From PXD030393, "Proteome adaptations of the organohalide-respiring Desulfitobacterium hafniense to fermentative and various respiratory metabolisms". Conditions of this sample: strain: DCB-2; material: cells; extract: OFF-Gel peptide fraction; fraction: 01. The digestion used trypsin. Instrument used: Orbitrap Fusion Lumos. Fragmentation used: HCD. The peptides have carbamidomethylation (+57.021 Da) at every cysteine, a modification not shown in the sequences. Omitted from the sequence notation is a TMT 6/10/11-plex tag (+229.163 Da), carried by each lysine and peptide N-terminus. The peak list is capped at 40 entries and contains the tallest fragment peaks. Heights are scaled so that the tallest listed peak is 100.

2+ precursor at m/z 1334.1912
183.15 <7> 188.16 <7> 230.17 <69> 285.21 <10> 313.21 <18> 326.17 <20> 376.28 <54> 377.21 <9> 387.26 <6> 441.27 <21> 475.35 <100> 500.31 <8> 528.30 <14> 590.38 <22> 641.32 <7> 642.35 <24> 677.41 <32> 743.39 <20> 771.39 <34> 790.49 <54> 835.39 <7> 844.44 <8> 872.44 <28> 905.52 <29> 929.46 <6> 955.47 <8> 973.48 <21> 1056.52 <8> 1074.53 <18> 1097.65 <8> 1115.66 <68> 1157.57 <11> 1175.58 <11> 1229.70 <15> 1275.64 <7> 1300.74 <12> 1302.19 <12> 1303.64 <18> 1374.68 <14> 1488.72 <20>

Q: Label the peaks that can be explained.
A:
376.28 → y1 +K
475.35 → y2 +V
590.38 → y3 +D
677.41 → y4 +S
790.49 → y5 +L
905.52 → y6 +D
1115.66 → y8 +PI
1229.70 → y9 +N
1300.74 → y10 +A
377.21 → b1 +M[Oxidation]
835.39 → b5
1097.65 → y8-H2O
441.27 → b2-CH4SO
528.30 → b3-CH4SO
642.35 → b4-CH4SO
771.39 → b5-CH4SO
872.44 → b6-CH4SO
973.48 → b7-CH4SO
1074.53 → b8-CH4SO
1175.58 → b9-CH4SO
1303.64 → b10-CH4SO
1374.68 → b11-CH4SO
1488.72 → b12-CH4SO
1302.19 → precursor-CH4SO++
326.17 → int(PID)
641.32 → int(PIDLSD)
230.17 → whole tag

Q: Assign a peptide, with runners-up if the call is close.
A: M[Oxidation]QSNETTTTQANPIDLSDVK, 99%

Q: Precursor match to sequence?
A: The calculated m/z comes out at 1334.1810, for an error of +7.6 ppm.